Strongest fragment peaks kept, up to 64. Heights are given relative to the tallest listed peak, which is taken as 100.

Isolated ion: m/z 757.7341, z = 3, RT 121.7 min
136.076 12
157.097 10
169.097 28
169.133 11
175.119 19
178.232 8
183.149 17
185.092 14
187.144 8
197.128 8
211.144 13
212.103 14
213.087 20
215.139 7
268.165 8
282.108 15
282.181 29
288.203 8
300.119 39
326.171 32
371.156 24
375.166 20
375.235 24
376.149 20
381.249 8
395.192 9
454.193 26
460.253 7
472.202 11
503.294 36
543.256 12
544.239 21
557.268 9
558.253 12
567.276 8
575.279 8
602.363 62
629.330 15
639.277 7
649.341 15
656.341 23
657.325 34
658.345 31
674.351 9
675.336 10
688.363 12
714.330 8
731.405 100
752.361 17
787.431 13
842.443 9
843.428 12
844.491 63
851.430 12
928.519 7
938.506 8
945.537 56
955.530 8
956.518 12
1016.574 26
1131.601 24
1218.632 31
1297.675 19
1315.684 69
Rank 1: VSLPN[Deamidated]YPAIPSDATLEVQSLR
Confidence: tentative
Lower-ranked matches: VSLPNYPAIPSDATLEVQSLR isolated at M+1 (speculative)
Observed mass: 2270.180 Da
Assignments for the first candidate:
175.119: y1
288.203: y2
375.235: y3
503.294: y4
602.363: y5
731.405: y6
844.491: y7
945.537: y8
1016.574: y9
1131.601: y10
1218.632: y11
1315.684: y12
658.345: y12(2+)
675.336: b6
843.428: b8
956.518: b9
928.519: y8-NH3
1297.675: y12-H2O
649.341: y12-H2O(2+)
169.097: b2-H2O
282.181: b3-H2O
657.325: b6-H2O
938.506: b9-H2O
157.097: internal PS-CO
183.149: internal LP-CO
185.092: internal PS
187.144: internal TL-CO
197.128: internal TL-H2O
211.144: internal LP
213.087: internal PN[Deamidated]
215.139: internal TL
282.108: internal PSD-H2O
300.119: internal PSD
326.171: internal LPN[Deamidated]
371.156: internal PSDA
376.149: internal PN[Deamidated]Y
472.202: internal PSDAT
544.239: internal PN[Deamidated]YPA
136.076: Y immonium

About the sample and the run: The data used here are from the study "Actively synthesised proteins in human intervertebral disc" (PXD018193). The sample under study is from Homo sapiens. Peptides were produced with trypsin as the protease. Instrument: Orbitrap Fusion Lumos, HCD.